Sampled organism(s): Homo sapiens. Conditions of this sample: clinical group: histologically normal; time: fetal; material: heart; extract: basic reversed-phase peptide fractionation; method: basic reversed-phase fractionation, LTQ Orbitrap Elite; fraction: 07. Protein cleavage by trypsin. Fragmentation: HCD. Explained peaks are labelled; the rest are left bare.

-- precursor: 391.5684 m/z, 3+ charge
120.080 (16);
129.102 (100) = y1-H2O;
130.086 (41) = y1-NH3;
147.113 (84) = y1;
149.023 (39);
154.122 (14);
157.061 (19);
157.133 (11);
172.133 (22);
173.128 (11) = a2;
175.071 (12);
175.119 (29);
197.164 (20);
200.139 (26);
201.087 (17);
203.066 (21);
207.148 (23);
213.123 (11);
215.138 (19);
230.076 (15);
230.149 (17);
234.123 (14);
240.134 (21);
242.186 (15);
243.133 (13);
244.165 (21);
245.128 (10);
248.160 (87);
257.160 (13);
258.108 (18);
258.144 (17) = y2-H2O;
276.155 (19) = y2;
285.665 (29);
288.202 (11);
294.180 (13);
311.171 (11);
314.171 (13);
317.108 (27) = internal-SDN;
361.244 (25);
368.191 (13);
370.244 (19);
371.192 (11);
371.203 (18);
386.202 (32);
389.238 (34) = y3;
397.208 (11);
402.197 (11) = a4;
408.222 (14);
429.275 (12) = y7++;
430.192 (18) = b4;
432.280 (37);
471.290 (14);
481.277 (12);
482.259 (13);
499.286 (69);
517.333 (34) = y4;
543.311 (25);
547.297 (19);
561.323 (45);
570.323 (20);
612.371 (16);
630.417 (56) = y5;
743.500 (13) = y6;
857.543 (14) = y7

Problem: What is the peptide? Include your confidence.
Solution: LSDNILKLEK (99%)
Another precursor seems to contribute: KQELLEALTK (3+), giving 248.160 -> y2 | 257.160 -> b2 | 361.244 -> y3 | 386.202 -> b3 | 432.280 -> y4 | 499.286 -> b4 | 561.323 -> y5 | 612.371 -> b5